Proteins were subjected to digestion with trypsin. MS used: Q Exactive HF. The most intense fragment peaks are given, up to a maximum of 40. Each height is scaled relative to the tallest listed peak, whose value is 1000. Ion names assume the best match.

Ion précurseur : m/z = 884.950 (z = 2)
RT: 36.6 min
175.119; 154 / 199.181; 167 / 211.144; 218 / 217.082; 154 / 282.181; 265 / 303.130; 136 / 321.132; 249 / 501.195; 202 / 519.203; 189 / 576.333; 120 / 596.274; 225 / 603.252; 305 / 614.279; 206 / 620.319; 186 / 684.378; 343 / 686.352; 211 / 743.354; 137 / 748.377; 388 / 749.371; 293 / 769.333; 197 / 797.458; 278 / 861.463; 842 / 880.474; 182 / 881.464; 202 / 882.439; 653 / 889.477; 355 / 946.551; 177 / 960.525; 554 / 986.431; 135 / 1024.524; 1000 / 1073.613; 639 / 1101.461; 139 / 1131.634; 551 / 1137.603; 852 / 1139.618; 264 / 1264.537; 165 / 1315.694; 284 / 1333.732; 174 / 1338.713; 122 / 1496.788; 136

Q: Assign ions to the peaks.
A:
| m/z | ion |
|---|---|
| 175.119 | y1 +R |
| 620.319 | y5 |
| 748.377 | y6 +Q |
| 861.463 | y7 +L |
| 1024.524 | y8 +Y |
| 1137.603 | y9 +L |
| 217.082 | b2 +DT |
| 519.203 | b5 +SQS |
| 684.378 | y6-CH4SO |
| 797.458 | y7-CH4SO |
| 960.525 | y8-CH4SO |
| 1073.613 | y9-CH4SO |
| 501.195 | b5-H2O |
| 614.279 | b6-H2O |
| 303.130 | int(SQS) |

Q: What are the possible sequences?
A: DTSQSILYLQM[+15.9949]NALR
Confidence in the match: near certain

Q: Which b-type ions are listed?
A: b2 and b5.

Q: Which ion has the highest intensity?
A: m/z: 1024.524 | Ion: y8 | Description: the last 8 residues (YLQMNALR), charge 1+

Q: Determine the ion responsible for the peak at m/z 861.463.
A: For m/z 861.463, the assignment is y7: the last 7 residues (LQMNALR), charge 1+.

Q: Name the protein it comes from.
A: Ig heavy chain V regions TEPC 15/S107/HPCM1/HPCM2/HPCM3 (P01787), residues 75 to 89; the same sequence is also encoded elsewhere (other genes: 9).